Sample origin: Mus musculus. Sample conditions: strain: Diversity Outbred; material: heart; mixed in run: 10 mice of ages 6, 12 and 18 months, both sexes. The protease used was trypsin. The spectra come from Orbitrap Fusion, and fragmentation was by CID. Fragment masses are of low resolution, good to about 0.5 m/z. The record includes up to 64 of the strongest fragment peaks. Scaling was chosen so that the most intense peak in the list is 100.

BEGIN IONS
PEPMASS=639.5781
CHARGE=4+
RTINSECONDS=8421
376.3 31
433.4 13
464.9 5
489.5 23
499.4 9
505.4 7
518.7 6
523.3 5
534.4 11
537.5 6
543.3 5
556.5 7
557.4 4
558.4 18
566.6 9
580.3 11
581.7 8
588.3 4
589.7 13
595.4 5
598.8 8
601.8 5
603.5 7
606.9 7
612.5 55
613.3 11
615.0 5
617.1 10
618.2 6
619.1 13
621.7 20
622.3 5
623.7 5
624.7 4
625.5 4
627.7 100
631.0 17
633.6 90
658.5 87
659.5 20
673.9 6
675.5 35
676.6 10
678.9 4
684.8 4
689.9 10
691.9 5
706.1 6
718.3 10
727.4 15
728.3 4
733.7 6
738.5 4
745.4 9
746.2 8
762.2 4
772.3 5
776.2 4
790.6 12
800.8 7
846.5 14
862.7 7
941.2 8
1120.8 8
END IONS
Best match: [TMT6plex]-VITDPEQLQTC[Carbamidomethyl]NVDWLK[TMT6plex] plus a calcium ion in place of two protons (+37.947 Da), site not determined, probability 0.40
Precursor neutral mass: 2554.283 Da
What each peak is: 376.3 is y1+, 489.5 is y2+, 543.3 is b3+, 627.7 is b9++, 658.5 is b4+, 659.5 is b4+ iso1, 675.5 is y3+, 676.6 is y3+ iso1